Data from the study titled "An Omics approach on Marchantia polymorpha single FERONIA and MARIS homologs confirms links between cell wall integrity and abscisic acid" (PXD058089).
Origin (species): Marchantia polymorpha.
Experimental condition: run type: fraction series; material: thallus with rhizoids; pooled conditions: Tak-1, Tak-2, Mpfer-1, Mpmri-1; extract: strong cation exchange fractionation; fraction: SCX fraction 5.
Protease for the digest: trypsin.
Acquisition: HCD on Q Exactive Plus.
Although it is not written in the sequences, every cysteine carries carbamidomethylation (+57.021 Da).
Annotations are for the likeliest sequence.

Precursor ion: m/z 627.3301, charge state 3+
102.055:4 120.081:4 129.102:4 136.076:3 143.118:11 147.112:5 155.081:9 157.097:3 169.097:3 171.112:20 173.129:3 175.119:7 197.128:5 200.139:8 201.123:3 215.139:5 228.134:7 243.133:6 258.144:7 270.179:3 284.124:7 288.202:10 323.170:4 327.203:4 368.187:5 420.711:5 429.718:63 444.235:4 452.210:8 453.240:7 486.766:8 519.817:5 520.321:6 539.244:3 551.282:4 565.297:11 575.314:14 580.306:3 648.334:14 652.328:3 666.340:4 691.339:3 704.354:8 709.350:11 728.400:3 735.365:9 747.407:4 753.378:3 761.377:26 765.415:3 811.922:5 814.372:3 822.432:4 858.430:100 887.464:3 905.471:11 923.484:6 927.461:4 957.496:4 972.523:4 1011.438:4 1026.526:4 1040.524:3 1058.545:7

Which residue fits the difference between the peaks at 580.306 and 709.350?
The spacing of 129.044 matches glutamate (E), whose residue mass is 129.043.

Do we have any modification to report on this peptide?
No modifications to list.

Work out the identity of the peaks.
- y1 +R, 175.119
- y2 +L, 288.202
- y5 +GTE, 575.314
- y6 +E, 704.354
- y7 +G, 761.377
- y8 +P, 858.430
- y8++, 429.718
- y9 +V, 957.496
- y10 +T, 1058.545
- y15++, 811.922
- b2 +VA, 171.112
- b3 +S, 258.144
- b6 +PPQ, 580.306
- b7 +E, 709.350
- b8 +I, 822.432
- b9 +T, 923.484
- y8-H2O++, 420.711
- b7-H2O, 691.339
- b9-H2O, 905.471
- a2, 143.118
- internal PG, 155.081
- internal TV-CO, 173.129
- internal VP, 197.128
- internal TV, 201.123
- internal IT, 215.139
- internal EI, 243.133
- internal PGE, 284.124
- internal PPQ, 323.170
- internal PPQE, 452.210
- internal PPQEI, 565.297
- internal PPQEIT, 666.340
- E immonium, 102.055

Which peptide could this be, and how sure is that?
VASPPQEITVPGEGTELR
Assignment confidence: 99%

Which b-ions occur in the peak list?
b2, b3, b6, b7, b8 and b9.

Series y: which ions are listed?
y1, y2, y5, y6, y7, y8, y9, y10 and y15.

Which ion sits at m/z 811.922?
The peak at m/z 811.922 is y15++: the last 15 residues (PPQEITVPGEGTELR), charge 2+.